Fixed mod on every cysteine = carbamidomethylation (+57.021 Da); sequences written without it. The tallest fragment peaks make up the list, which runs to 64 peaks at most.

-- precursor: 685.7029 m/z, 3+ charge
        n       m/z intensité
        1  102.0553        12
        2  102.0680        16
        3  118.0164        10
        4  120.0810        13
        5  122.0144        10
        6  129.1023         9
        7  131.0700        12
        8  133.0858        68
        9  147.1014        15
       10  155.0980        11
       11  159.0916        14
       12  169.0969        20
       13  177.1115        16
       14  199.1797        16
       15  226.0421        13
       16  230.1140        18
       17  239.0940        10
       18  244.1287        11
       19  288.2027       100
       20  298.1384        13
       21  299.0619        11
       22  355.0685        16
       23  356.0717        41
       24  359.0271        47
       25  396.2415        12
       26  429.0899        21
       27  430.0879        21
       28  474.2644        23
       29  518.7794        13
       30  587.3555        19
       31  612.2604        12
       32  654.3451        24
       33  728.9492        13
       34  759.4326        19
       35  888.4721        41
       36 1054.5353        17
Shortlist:
1) DKIPAEVATEIETAIADLR (prob. 0.90)
Elemental formula: C89H151N23O32 | Cleavages seen: 8 of 18 | From protein: DnaK-type molecular chaperone (Os02g0774300, A0A0P0VQ36) | Protein positions: 600-618 | Species: Oryza sativa | Precursor neutral mass: 2054.087 Da | Residues the ladder does not order: D1-K2, I3-E6, V7-E10, T13-A14, A16-D17, L18-R19
Fragment matches: 288.2027 is y2, 888.4721 is y8, 654.3451 is b6, 474.2644 is y4, 759.4326 is y7, 587.3555 is y5, 1054.5353 is b10, 298.1384 is int. PAE, 102.0553 is imm(E), 244.1287 is b2

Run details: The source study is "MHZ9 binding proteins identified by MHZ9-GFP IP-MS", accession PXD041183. The origin of the sample is Oryza sativa. Protease: trypsin. Spectra were acquired on Q Exactive.